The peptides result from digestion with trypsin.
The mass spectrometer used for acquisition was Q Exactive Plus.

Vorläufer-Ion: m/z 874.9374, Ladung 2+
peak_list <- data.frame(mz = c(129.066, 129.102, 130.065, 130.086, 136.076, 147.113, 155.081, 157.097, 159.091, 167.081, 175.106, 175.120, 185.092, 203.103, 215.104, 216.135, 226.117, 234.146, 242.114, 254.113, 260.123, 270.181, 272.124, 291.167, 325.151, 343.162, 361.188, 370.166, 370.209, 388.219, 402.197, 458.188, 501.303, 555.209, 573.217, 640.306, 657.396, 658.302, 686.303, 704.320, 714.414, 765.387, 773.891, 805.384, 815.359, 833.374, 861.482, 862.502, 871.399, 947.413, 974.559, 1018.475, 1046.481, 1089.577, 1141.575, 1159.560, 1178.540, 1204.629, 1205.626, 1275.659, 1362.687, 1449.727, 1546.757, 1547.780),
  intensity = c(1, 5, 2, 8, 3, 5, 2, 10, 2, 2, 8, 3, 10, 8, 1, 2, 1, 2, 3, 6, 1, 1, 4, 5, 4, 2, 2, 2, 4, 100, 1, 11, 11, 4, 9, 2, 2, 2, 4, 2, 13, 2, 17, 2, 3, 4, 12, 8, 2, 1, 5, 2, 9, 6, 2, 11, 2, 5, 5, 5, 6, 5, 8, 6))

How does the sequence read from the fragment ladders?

The 2+ precursor at m/z 874.9374 corresponds to a neutral mass of 1747.860 Da.

The y series is read from the C-terminus and starts from water plus a proton (19.018):
y1 147.113: +128.095 = K
y2 234.146: +87.033 = S
y3 291.167: +57.021 = G
y4 388.219: +97.052 = P
y5 501.303: +113.084 = L/I
y ion 657.396: +156.093 = perhaps R, or G + V (order unknown)
y ion 714.414: +57.018 = G
y ion 861.482: +147.068 = F
y ion 974.559: +113.077 = L/I
y ion 1204.629: +230.070 = possibly D + D
y ion 1275.659: +71.030 = A
y ion 1362.687: +87.028 = S
y ion 1449.727: +87.040 = S
From the end of the y ladder to the whole peptide (MH+): 299.14 = a gap, not read here

Result: [299.14 Da]SSA[230.070 Da]LFG[156.093 Da]LPGSK, incomplete where a mass is shown. L stands for leucine or isoleucine, which have the same mass.

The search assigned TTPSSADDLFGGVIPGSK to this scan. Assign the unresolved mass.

TTP weighs 299.148, for the gap of 299.14.
DD weighs 230.054, for the gap of 230.070.
GV weighs 156.090, for the gap of 156.093.
Whole peptide: calculated 1747.863 Da, measured 1747.860.

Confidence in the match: 0.99
Annotated peaks: 129.10: y1-H2O; 130.09: y1-NH3; 147.11: y1; 155.08: int PG; 157.10: int GV; 175.11: a2; 185.09: b2-H2O; 203.10: b2; 216.14: y2-H2O; 234.15: y2; 242.11: int PGS; 254.11: int PSS-H2O; 270.18: int GVI; 272.12: int PSS; 291.17: y3; 343.16: int PSSA; 361.19: int FGGV; 370.21: y4-H2O; 388.22: y4; 458.19: int PSSAD; 501.30: y5; 573.22: int PSSADD; 657.40: y7; 714.41: y8; 765.39: y16-NH3²⁺; 773.89: y16²⁺; 861.48: y9; 974.56: y10; 1204.63: y12; 1205.63: y12+i; 1275.66: y13; 1362.69: y14; 1449.73: y15; 1546.76: y16